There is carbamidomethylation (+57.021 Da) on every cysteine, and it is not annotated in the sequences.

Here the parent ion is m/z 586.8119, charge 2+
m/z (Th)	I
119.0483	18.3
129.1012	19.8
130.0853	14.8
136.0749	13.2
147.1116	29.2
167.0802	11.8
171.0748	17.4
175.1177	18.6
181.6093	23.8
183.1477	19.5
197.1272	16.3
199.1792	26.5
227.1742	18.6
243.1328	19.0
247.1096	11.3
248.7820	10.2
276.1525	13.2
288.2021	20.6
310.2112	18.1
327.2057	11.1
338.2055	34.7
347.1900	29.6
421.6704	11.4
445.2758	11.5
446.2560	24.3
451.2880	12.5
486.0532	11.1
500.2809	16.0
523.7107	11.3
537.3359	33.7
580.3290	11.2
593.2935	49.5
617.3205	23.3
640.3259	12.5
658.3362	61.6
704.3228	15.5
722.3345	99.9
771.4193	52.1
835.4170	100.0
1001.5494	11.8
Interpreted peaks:
129.1012: y(1)-H2O+
130.0853: y(1)-NH3+
147.1116: y(1)+
197.1272: a(2)+
199.1792: int(II-CO)
227.1742: int(II)
243.1328: int(LE)
247.1096: int(M[Oxidation]V)
276.1525: y(2)+
310.2112: a(3)+
338.2055: b(3)+
347.1900: y(3)+
446.2560: y(4)+
451.2880: b(4)+
580.3290: b(5)+
593.2935: y(5)+
658.3362: y(6)-CH4SO+
704.3228: y(6)-H2O+
722.3345: y(6)+
771.4193: y(7)-CH4SO+
835.4170: y(7)+
First choice: [Gln->pyro-Glu]-QIILEM[Oxidation]VAEK - 99%
PTMs: cyclisation to pyroglutamate on the N-terminus and oxidation on M6; Elemental formula: C52H89N11O17S; Explained intensity: 69%; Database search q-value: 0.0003

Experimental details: Enzymatic digestion was performed using trypsin. Setup: Orbitrap Fusion Lumos, HCD.